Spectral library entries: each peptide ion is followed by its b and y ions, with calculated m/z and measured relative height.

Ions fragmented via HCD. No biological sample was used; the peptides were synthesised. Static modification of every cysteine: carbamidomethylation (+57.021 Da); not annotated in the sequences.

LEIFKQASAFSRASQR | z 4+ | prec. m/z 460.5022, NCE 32
175.119|2800 y1
243.134|3201 b2
303.178|100 y2
352.694|400 y6(2+)
356.218|200 b3
390.210|300 y3
426.228|1100 y7(2+)
446.241|2800 y12(3+)
460.254|4099 b12(3+)
461.247|4800 y4
461.746|1400 y8(2+)
495.264|2600 y13(3+)
503.286|300 b4
505.262|3401 y9(2+)
532.958|1400 y14(3+)
540.781|5400 y10(2+)
575.973|2200 y15(3+)
604.810|10000 y11(2+)
668.858|4600 y12(2+)
742.392|3101 y13(2+)

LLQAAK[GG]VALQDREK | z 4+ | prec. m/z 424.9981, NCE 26
147.113|1200 y1
216.632|700 y3(2+)
227.175|3999 b2
338.175|600 y5(2+)
355.234|1700 b3
370.227|300 b6(2+)
394.717|3401 y6(2+)
400.895|900 y9(3+)
424.574|2100 y10(3+)
426.271|1000 b4
430.235|7300 y7(2+)
432.257|1200 y3
448.253|2000 y11(3+)
479.769|10000 y8(2+)
490.939|2400 y12(3+)
497.308|700 b5
517.626|1000 b13(3+)
528.634|4900 y13(3+)
547.283|1899 y4
600.838|2600 y9(2+)
636.357|3501 y10(2+)
671.875|9702 y11(2+)
675.342|4199 y5
735.905|1600 y12(2+)
739.446|500 b6
788.426|2300 y6
859.463|1600 y7
958.532|600 y8

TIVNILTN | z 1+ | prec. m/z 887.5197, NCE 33
133.061|1000 y1
215.139|6001 b2
234.108|1500 y2
314.207|2200 b3
428.250|10000 b4
541.334|5000 b5

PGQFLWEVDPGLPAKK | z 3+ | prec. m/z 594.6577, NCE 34
147.113|1100 y1
155.081|1300 b2
222.152|200 y4(2+)
275.208|900 y2
283.140|3401 b3
346.245|200 y3
355.732|5498 y7(2+)
413.245|400 y8(2+)
430.208|3101 b4
443.298|6899 y4
543.293|3601 b5
556.382|500 y5
613.403|1801 y6
620.340|200 y11(2+)
710.456|10000 y7
729.372|1899 b6
825.483|1700 y8
858.414|2300 b7
924.551|900 y9
957.483|300 b8
1053.594|500 y10
1072.510|600 b9
1226.584|200 b11
1239.673|200 y11

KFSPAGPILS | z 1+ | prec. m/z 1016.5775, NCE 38
219.134|5000 y2
276.171|8806 b2
332.218|435 y3
363.203|10000 b3
429.271|7829 y4
460.255|3262 b4
486.292|2826 y5
531.293|3262 b5
588.314|5759 b6
654.382|8047 y7
685.367|1957 b7
741.414|1304 y8
798.451|2609 b8
911.535|1413 b9

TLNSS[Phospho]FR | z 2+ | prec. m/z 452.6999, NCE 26
175.119|700 y1
215.139|5601 b2
322.187|1300 y2
329.182|400 b3
345.634|300 y5(2+)
402.176|900 y6(2+)
489.186|500 y3
576.218|800 y4
690.261|10000 y5
803.345|700 y6

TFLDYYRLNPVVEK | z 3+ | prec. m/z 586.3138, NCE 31
147.113|1100 y1
249.123|3701 b2
276.155|1500 y2
362.207|100 b3
375.224|1300 y3
477.790|100 y8(2+)
559.322|600 y9(2+)
571.345|800 y5
640.854|2600 y10(2+)
685.388|100 y6
698.367|4600 y11(2+)
754.909|10000 y12(2+)
828.443|900 y13(2+)

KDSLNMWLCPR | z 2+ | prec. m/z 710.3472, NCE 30
175.119|4288 y1
244.129|3811 b2
272.172|4288 y2
331.161|1429 b3
432.202|5477 y3
444.245|1429 b4
545.286|5238 y4
558.288|953 b5
689.329|1667 b6
731.366|10000 y5
862.406|6430 y6
875.408|953 b7
976.449|8099 y7
988.492|953 b8
1089.533|1906 y8
1148.523|1190 b9
1176.565|5715 y9
1291.592|5238 y10

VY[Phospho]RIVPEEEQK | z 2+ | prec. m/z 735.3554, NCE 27
147.113|800 y1
275.171|1200 y2
404.214|700 y3
499.206|700 b3
533.257|800 y4
533.752|200 b8(2+)
564.306|200 y9(2+)
598.273|300 b9(2+)
612.291|700 b4
662.299|400 y5
685.821|300 y10(2+)
711.359|10000 b5
759.352|7700 y6
808.412|200 b6
858.420|600 y7
937.454|1200 b7
971.504|500 y8
1066.497|1400 b8
1195.539|2500 b9
1323.598|1200 b10